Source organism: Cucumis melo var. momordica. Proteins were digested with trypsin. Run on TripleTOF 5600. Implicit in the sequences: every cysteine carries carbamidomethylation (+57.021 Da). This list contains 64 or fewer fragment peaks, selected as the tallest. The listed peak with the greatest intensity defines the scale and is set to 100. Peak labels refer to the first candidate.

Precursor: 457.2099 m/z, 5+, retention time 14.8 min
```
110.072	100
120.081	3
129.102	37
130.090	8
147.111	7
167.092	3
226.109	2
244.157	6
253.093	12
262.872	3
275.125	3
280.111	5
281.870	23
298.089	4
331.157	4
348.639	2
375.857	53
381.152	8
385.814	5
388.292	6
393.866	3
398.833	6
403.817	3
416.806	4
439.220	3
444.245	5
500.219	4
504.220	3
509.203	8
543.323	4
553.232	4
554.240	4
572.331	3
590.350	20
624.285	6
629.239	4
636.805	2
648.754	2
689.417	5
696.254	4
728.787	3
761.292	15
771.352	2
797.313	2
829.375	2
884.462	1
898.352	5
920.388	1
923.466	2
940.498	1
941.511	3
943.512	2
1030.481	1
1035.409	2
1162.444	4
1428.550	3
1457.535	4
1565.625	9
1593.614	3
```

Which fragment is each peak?
y1 at 147.11, y3 at 388.29, y5 at 590.35, y6 at 689.42, b2 at 253.09, b3 at 381.15, b4 at 509.20, b6 at 761.29, b7 at 898.35, b8 at 1035.41, b12++ at 728.79, b13 at 1593.61, b13++ at 797.31, y1-H2O at 129.10, y5-H2O at 572.33, b5-NH3 at 629.24, a13 at 1565.63, int. HH at 275.13, int. SDKI at 444.25, imm(H) at 110.07, imm(F) at 120.08

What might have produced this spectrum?
1) HDQQHDHHCFGGHVSDKIK [near certain, 99%]

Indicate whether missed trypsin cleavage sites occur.
Yes; the enzyme missed 1, after K17.

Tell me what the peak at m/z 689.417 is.
The m/z 689.417 peak is y6, meaning the last 6 residues (VSDKIK), charge 1+.

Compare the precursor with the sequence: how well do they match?
Since the calculated m/z is 457.2112, the error works out to -2.8 ppm.